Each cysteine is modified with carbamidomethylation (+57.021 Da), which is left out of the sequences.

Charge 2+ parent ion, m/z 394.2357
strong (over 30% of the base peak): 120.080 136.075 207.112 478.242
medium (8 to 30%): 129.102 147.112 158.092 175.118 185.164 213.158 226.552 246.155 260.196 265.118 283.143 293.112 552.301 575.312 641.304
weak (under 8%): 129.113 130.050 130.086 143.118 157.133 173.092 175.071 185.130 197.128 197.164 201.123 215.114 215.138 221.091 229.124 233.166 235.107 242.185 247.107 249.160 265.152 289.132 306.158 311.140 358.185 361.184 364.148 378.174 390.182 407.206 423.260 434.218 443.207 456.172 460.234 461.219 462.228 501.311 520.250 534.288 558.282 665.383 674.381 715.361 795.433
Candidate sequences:
- LVITDAR | 0.99
Molecular formula: C34H62N10O11 | Monoisotopic mass: 786.4600 Da | Matched intensity: 22% | Bond coverage: 6 of 6 | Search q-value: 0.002
Peak assignments: {"175.118": "y(1)", "246.155": "y(2)", "361.184": "y(3)", "462.228": "y(4)", "575.312": "y(5)", "674.381": "y(6)", "213.158": "b(2)", "158.092": "y(1)-NH3", "558.282": "y(5)-NH3", "185.164": "a(2)", "129.113": "imm R"}

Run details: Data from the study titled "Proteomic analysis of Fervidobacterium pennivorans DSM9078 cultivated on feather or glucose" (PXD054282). Sample organism: Fervidobacterium pennivorans DSM 9078. The study asks which enzymes the thermophilic anaerobe Fervidobacterium pennivorans DSM 9078 uses to degrade chicken feather keratin. Cells were grown with feather or glucose as the sole carbon source, and both the cellular proteome and the exoproteome were analysed by label-free shotgun proteomics. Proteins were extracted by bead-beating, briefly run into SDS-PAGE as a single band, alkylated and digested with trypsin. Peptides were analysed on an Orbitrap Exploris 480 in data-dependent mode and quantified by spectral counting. Recorded for this sample: strain: DSM 9078; genome: CP003260. The digestion used trypsin. The peptides were measured on Orbitrap Exploris 480.